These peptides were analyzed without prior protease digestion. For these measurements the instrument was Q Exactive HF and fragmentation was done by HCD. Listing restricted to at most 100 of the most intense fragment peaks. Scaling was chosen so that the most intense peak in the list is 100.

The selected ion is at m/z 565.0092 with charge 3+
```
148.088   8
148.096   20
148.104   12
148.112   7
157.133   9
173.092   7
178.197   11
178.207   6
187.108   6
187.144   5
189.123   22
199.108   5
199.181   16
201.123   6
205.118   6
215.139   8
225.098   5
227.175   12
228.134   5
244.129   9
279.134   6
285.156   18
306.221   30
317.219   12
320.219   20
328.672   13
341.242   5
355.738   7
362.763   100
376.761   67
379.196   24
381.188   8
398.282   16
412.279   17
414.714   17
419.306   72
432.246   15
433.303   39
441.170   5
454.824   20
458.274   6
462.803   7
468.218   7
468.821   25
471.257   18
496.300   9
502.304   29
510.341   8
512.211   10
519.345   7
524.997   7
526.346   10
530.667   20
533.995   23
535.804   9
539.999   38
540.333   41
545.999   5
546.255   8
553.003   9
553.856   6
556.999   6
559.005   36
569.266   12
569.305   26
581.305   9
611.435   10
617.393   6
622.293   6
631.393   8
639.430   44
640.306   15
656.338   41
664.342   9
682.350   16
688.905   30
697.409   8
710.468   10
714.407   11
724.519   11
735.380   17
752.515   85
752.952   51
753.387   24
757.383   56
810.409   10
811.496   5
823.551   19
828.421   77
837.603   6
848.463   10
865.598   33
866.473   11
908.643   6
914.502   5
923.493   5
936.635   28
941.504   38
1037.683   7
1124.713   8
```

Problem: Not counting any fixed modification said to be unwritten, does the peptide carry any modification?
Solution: No, there is none to report.

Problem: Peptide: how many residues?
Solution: Its length is 16 residues.

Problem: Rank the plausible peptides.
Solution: AGKRILILATSHDKLG
How sure: 0.99

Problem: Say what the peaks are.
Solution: 173.092 -> internal AT; 189.123 -> y(2); 199.181 -> internal IL-28; 225.098 -> internal SH; 227.175 -> internal IL; 244.129 -> internal DK; 285.156 -> y(5)^2+; 317.219 -> y(3); 320.219 -> b(6)^2+; 328.672 -> y(6)^2+; 376.761 -> b(7)^2+; 379.196 -> y(7)^2+; 381.188 -> internal HDK; 414.714 -> y(8)^2+; 432.246 -> y(4); 433.303 -> b(8)^2+; 441.170 -> internal TSHD; 468.218 -> internal SHDK; 468.821 -> b(9)^2+; 471.257 -> y(9)^2+; 510.341 -> b(10)-18^2+; 519.345 -> b(10)^2+; 526.346 -> b(5); 553.856 -> b(11)-18^2+; 559.005 -> parent-18^3+; 569.305 -> y(5); 611.435 -> a(6); 631.393 -> b(12)^2+; 639.430 -> b(6); 656.338 -> y(6); 688.905 -> b(13)^2+; 724.519 -> a(7); 752.515 -> b(7); 752.952 -> b(14)^2+; 757.383 -> y(7); 810.409 -> y(8)-18; 811.496 -> y(15)^2+; 828.421 -> y(8); 837.603 -> a(8); 865.598 -> b(8); 908.643 -> a(9); 923.493 -> y(9)-18; 936.635 -> b(9); 941.504 -> y(9); 1037.683 -> b(10); 1124.713 -> b(11)

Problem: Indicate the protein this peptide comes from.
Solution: DJ-1/PfpI domain-containing protein (LOC112288629, A9RPR5), residues 7 to 22.

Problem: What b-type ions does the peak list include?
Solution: b5, b6, b7, b8, b9, b10, b11, b12, b13 and b14.